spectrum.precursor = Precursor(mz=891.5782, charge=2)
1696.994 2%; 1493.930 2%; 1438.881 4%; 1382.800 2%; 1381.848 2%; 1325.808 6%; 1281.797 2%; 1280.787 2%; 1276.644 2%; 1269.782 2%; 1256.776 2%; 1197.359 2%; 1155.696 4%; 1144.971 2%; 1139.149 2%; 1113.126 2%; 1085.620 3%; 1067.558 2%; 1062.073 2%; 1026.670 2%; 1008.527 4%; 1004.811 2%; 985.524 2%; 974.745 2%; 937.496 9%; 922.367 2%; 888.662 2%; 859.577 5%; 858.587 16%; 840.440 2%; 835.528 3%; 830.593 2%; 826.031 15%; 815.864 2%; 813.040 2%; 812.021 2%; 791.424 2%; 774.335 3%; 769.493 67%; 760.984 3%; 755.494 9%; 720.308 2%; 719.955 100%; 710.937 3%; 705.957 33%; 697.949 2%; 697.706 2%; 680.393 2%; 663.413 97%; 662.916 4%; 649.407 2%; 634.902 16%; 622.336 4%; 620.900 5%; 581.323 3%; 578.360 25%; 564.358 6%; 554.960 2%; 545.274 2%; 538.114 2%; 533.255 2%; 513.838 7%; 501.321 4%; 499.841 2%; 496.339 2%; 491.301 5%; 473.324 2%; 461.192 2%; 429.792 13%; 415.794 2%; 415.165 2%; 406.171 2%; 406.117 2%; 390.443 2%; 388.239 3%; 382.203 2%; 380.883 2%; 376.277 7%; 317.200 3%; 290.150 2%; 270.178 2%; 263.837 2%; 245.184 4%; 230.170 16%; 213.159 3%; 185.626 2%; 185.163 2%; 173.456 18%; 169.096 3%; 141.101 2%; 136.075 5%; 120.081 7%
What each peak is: 141.101 int(PA-CO), 169.096 int(PA), 185.163 int(LV-CO), 213.159 int(LV), 230.170 whole tag, 245.184 y2, 317.200 b1, 388.239 b2, 473.324 a3, 501.321 b3, 513.838 b6²⁺, 578.360 b7²⁺, 634.902 b8²⁺, 663.413 b9²⁺, 719.955 b10²⁺, 760.984 b11-NH3²⁺, 769.493 b11²⁺, 826.031 b12²⁺, 858.587 b4, 1026.670 b6, 1325.808 b9
Best hit: (+229.16)-SALK(+229.16)PAELGLVLL - 99%
Elemental formula: C78[13C]8H150N16[15N]2O21 | Theoretical neutral mass: 1781.1432 Da | Error: -0.8 ppm | Explained intensity: 61% | Bond coverage: 11 of 12 | Protein: Glycylpeptide N-tetradecanoyltransferase 1 (NMT1, Q9LTR9) | Position in protein: 422-434 | Neutral mass: 1781.142 Da

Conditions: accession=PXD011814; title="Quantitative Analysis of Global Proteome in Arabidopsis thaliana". The sample was taken from Arabidopsis thaliana. Sample details: material: seedling. Digestion was done with trypsin. Instrument = Q Exactive; fragmentation = HCD.